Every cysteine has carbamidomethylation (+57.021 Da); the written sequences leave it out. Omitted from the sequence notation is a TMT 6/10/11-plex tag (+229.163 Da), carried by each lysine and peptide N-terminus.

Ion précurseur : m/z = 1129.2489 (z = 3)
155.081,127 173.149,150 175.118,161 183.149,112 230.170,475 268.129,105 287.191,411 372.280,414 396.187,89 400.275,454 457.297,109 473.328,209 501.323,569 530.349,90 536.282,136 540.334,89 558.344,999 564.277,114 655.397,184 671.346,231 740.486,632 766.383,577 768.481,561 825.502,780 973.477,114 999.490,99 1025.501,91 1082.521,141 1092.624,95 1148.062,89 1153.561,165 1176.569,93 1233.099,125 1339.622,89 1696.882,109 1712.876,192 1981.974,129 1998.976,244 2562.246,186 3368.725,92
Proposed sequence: GLTGPIGPP(+15.99)GP(+15.99)AGAP(+15.99)GDKGEAGPSGP(+15.99)P(+15.99)GPTGAR (outside chance) or GLTGPIGPP(+15.99)GP(+15.99)AGAP(+15.99)GDKGEAGP(+15.99)SGPP(+15.99)GPTGAR (outside chance)
Fragment ions, taking the likeliest candidate: GP internal = 155.081, y1 = 175.118, tag ion = 230.170, GPP(+15.99) internal = 268.129, b1 = 287.191, a2 = 372.280, b2 = 400.275, a3 = 473.328, b3 = 501.323, a4 = 530.349, b4-H2O = 540.334, b4 = 558.344, b5 = 655.397, y7 = 671.346, a6 = 740.486, y8-H2O = 766.383, b6 = 768.481, b7 = 825.502, y11 = 1025.501, y12 = 1082.521, b10 = 1092.624, y13 = 1153.561, y15 = 1339.622, y16 = 1696.882, y19 = 1981.974

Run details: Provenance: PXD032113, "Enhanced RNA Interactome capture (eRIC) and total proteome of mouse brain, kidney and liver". Species: Mus musculus. Digestion of the proteins employed trypsin. Data were collected on Orbitrap Fusion Lumos.